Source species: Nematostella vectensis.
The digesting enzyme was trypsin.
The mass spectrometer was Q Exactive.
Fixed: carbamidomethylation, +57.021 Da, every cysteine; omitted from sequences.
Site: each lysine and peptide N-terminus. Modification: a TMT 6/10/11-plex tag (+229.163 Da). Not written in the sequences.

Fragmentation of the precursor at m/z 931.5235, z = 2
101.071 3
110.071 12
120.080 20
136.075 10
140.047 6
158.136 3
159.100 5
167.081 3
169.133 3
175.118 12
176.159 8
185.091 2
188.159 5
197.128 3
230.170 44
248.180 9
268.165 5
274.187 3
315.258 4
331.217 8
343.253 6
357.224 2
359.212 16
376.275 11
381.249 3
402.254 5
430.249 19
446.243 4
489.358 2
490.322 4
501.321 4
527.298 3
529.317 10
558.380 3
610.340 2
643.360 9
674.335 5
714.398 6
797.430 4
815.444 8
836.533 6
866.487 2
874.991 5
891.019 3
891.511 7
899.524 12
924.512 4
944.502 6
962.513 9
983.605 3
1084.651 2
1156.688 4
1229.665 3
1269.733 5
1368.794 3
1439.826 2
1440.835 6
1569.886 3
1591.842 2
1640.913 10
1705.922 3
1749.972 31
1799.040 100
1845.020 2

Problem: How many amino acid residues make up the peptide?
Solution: Residues: 15.

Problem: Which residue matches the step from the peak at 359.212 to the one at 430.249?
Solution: A residue mass of 71.037, that of alanine (A), matches the observed gap of 71.037.

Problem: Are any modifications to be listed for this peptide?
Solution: Yes, the peptide is modified: oxidation on M13.

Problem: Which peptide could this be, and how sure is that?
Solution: EAVNATFPVALVM[Oxidation]VR
Probability: 0.99

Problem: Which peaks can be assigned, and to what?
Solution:
120.080 Imm-F
175.118 y1
230.170 tag ion
268.165 internal-PVA
274.187 y2
331.217 a1
357.224 y3-CH4SO
359.212 b1
381.249 internal-PVAL
402.254 a2
430.249 b2
501.321 a3
529.317 b3
610.340 y11++
643.360 b4
714.398 b5
797.430 b6-H2O
815.444 b6
836.533 y8-CH4SO
899.524 precursor-CH4SO++
944.502 b7-H2O
962.513 b7
983.605 y9-CH4SO
1084.651 y10-CH4SO
1229.665 b10
1269.733 y12-CH4SO
1368.794 y13-CH4SO
1439.826 y14-CH4SO

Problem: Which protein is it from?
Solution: Deoxyribose-phosphate aldolase (NEMVEDRAFT_v1g235129, A7S9A2), residues 227 to 241.